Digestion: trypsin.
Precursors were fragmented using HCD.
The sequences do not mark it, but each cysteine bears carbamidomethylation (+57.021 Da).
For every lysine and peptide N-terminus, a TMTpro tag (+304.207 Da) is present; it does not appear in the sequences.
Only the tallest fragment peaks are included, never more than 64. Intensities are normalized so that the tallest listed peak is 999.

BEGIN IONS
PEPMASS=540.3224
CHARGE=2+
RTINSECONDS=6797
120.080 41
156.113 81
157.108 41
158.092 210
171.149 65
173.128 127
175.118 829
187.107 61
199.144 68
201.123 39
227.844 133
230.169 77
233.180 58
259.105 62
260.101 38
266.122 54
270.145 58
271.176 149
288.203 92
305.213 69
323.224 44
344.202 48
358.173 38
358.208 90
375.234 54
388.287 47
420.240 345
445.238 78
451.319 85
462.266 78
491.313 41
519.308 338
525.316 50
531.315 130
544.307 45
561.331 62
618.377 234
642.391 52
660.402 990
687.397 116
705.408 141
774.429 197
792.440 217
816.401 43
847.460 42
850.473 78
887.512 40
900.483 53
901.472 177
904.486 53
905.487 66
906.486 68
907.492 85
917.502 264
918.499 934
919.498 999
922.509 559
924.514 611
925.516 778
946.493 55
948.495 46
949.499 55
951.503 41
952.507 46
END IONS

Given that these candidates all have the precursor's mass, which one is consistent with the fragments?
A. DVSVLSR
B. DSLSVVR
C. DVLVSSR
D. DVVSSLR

D

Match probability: 0.99
Ion assignments:
157.108,y1-H2O
158.092,y1-NH3
171.149,int VV-CO
173.128,int SL-CO
175.118,y1
187.107,int VS
199.144,int VV
201.123,int SL
271.176,y2-NH3
288.203,y2
305.213,intact tag
358.208,y3-NH3
375.234,y3
420.240,b1
445.238,y4-NH3
462.266,y4
491.313,a2
519.308,b2
531.315,precursor-H2O²⁺
544.307,y5-NH3
561.331,y5
618.377,b3
642.391,y6-H2O
660.402,y6
687.397,b4-H2O
705.408,b4
774.429,b5-H2O
792.440,b5
887.512,b6-H2O